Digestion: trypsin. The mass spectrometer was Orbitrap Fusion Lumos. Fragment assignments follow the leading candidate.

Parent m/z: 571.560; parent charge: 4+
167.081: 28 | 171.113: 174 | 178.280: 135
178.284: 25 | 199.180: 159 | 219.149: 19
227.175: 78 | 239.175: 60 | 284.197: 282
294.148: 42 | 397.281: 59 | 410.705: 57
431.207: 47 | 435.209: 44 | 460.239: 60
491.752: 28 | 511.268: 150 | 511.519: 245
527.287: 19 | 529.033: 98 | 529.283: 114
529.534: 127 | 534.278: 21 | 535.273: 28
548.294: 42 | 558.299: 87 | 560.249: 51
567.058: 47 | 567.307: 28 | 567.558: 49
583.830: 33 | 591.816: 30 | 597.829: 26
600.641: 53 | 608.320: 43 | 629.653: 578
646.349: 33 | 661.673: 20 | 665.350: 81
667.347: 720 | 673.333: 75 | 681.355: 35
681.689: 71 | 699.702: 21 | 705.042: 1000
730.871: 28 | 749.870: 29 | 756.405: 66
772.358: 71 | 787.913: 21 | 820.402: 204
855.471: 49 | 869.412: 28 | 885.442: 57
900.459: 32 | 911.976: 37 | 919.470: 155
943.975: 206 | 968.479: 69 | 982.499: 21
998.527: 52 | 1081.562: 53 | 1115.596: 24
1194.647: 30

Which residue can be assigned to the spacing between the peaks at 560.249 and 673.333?
The residue mass of leucine or isoleucine (L/I) is 113.084, which matches the gap of 113.084.

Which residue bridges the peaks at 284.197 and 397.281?
The observed gap, 113.084, agrees with the residue mass of leucine or isoleucine (L/I), 113.084.

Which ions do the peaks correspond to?
  294.15 y2 +M(+15.99)K
  431.21 y3 +H
  560.25 y4 +E
  673.33 y5 +L
  820.40 y6 +F
  410.71 y6^2
  919.47 y7 +V
  460.24 y7^2
  1115.60 y9 +PV
  558.30 y9^2
  900.46 y15^2
  600.64 y15^3
  943.98 y16^2 +S
  629.65 y16^3
  667.35 y17^3 +I
  705.04 y18^3 +L
  529.03 y18^4
  171.11 b2 +GL
  284.20 b3 +L
  397.28 b4 +I
  756.41 y6-CH4SO
  855.47 y7-CH4SO
  911.98 y16-CH4SO^2
  567.06 parent-H2O^4
  567.31 parent-NH3^4
  199.18 int(LL-CO)
  227.18 int(LL)
  529.28 y18^4 iso1
  529.53 y18^4 iso2
  567.56 parent-NH3^4 iso1

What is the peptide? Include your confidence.
GLLISAIRDNDPVVFLEHM(+15.99)K, probability 99%